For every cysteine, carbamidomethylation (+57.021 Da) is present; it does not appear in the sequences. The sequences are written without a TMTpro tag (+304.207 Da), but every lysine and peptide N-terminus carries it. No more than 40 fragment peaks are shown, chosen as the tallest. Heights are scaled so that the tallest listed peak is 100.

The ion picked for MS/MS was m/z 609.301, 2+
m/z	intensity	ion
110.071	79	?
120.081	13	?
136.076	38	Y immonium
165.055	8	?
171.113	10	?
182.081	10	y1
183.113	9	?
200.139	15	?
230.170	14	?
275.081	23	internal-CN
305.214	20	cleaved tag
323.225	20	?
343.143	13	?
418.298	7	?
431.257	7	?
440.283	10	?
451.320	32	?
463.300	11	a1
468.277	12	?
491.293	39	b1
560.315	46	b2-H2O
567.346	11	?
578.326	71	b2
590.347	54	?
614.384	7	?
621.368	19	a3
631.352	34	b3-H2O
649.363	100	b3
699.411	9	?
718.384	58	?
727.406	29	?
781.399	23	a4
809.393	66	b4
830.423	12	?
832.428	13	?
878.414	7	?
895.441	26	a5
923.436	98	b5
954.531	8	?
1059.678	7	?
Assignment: WSACNIY
Confidence: very high
Mods: only the fixed ones | Chemical formula: C49[13C]7H81N11[15N]2O15S | Intensity explained: 57%

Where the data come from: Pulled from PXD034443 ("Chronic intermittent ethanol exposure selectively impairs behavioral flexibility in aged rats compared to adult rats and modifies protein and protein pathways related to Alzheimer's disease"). Species: Rattus norvegicus. Sample details: material: hippocampus; time: young adult (8 weeks old at start); tmt mix: ethanol gavage and water gavage rats; fraction: 6. The digesting enzyme was trypsin. Measured on Q Exactive HF.